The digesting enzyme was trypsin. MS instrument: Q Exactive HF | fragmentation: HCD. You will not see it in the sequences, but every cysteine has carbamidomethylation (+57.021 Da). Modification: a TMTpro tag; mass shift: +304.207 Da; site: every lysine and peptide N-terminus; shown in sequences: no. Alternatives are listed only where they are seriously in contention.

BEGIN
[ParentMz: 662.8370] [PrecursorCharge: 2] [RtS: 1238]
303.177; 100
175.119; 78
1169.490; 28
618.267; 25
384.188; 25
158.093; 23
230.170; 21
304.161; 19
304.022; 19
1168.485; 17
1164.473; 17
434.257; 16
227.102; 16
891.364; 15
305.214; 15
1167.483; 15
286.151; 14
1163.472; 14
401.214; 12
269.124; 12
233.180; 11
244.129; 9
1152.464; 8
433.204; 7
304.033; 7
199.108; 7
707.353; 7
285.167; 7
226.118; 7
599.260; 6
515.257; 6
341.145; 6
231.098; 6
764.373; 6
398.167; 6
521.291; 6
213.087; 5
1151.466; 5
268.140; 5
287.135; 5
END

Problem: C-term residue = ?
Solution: Arginine (R).

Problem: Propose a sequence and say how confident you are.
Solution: ESSTTPDQR
Match confidence: 99%

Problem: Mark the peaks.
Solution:
158.09: y1-NH3+
175.12: y1+
285.17: y2-H2O+
286.15: y2-NH3+
303.18: y2+
305.21: intact tag
341.15: internal-PDQ
434.26: b1+
515.26: y4+
521.29: b2+
Likely interfering peptide: ESGEGCPER [z=2] - y2+ 304.16, y3+ 401.21, y5+ 618.27, b4+ 707.35, b5+ 764.37, y8+ 891.36